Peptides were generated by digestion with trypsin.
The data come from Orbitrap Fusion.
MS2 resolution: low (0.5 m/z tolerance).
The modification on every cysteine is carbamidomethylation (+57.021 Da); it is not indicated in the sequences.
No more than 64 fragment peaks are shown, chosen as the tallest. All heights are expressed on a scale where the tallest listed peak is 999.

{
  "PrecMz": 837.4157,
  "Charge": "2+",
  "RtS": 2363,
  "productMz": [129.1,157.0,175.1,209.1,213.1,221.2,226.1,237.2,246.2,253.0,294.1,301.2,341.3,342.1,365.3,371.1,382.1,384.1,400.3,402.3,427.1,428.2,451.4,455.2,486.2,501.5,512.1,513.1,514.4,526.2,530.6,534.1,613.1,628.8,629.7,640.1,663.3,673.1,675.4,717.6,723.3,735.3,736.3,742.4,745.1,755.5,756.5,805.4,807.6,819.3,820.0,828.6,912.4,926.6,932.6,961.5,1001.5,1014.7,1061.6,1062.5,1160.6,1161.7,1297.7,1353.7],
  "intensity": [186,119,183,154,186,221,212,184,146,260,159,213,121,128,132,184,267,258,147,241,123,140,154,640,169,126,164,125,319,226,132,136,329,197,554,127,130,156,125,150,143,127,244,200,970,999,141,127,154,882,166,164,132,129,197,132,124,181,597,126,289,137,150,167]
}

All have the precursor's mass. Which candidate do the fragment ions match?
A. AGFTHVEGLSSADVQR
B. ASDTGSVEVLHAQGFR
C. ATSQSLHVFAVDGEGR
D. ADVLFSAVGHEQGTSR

The answer is A. How many b and y ions match? 13 for A, 2 for B, 3 for C and 2 for D.

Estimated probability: 0.99
Ion assignments: 1061.6 y10; 514.4 b5; 1160.6 y11; 402.3 y3; 742.4 b7; 932.6 y9; 129.1 b2; 175.1 y1; 1353.7 b14-H2O; 828.6 p-H2O++; 1297.7 y12; 400.3 b8++; 1161.7 y11 isotope; 912.4 b9; 1062.5 y10 isotope; 675.4 y6